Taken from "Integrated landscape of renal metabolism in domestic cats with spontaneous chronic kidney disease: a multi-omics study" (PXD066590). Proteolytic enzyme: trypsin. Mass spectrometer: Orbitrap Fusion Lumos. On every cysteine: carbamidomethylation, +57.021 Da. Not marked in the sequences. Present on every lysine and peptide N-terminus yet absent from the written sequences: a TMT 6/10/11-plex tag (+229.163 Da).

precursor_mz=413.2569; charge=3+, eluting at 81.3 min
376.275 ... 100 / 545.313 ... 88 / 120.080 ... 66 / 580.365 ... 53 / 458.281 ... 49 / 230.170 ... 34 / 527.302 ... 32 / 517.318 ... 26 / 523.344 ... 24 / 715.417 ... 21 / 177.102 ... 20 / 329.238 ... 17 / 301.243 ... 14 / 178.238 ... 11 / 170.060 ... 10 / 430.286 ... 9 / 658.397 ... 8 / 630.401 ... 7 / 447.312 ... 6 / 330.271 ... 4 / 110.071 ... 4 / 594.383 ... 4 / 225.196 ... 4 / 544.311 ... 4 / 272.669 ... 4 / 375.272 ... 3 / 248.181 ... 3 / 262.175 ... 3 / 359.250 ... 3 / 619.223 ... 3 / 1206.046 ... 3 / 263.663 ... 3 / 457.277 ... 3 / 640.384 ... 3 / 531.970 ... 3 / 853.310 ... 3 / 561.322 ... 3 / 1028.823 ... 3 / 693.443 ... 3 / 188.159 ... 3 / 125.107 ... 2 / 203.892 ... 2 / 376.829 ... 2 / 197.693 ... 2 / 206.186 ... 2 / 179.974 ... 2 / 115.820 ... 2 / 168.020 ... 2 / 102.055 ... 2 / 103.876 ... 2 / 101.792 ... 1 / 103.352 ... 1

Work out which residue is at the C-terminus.
It is lysine (K).

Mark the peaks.
102.055 imm E, 120.080 imm F, 230.170 intact tag, 262.175 y2++, 301.243 a1+, 329.238 b1+, 359.250 y1-NH3+, 376.275 y1+, 430.286 a2+, 458.281 b2+, 517.318 a3+, 523.344 y2+, 527.302 b3-H2O+, 545.313 b3+, 580.365 y3+, 630.401 a4+, 640.384 b4-H2O+, 658.397 b4+, 693.443 y4+, 715.417 b5+

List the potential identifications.
VESLGFK
Est. probability: 99%

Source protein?
FMN hydroxy acid dehydrogenase domain-containing protein (HAO2, A0ABI8A0E3), residues 145 to 151.

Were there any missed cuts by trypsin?
No site was missed.

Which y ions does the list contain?
y1, y2, y3 and y4.

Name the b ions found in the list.
b1, b2, b3, b4 and b5.